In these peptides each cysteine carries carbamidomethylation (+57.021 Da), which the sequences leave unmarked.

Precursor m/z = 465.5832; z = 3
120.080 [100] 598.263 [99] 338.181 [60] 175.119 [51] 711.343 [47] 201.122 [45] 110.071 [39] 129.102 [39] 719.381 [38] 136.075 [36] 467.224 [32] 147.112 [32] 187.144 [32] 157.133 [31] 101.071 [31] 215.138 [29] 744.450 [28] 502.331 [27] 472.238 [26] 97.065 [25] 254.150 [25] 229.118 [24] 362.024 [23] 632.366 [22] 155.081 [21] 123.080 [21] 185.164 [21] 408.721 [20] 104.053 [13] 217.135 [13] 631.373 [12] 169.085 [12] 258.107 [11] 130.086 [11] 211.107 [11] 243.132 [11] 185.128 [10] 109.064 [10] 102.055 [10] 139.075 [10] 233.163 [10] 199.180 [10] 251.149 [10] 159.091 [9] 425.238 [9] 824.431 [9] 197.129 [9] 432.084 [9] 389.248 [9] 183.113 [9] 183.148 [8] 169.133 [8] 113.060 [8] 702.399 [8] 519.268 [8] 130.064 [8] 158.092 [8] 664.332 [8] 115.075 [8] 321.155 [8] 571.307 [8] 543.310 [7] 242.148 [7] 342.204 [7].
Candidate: TLQEVLIMEYR
Chance of being right: 99%
Could also be: none
Monoisotopic mass: 1393.7275 Da
Precursor mass error: +0.2 ppm
Intensity explained: 38%
Cleavages seen: 8 of 10
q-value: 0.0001
Protein match: 3-hydroxyisobutyryl-CoA hydrolase, mitochondrial (Hibch, Q8QZS1)
Location: 320-330
Organism: Mus musculus
Measured neutral mass: 1393.728 Da
Residues the ladder does not order: T1-L2, Q3-E4
Peak identities:
m/z 101.071: imm Q
m/z 102.055: imm E
m/z 104.053: imm M
m/z 136.075: imm Y
m/z 158.092: y1-NH3
m/z 175.119: y1
m/z 187.144: a2
m/z 197.129: b2-H2O
m/z 215.138: b2
m/z 321.155: y2-NH3
m/z 338.181: y2
m/z 467.224: y3
m/z 472.238: b4
m/z 543.310: a5
m/z 571.307: b5
m/z 598.263: y4
m/z 711.343: y5
m/z 824.431: y6

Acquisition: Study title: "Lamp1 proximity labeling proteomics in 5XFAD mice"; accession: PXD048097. This sample is of Mus musculus origin. Conditions of this sample: treatment: proximity labeling with Lamp1 bait. The digestion used trypsin. Note that the data were acquired on Q Exactive with HCD fragmentation.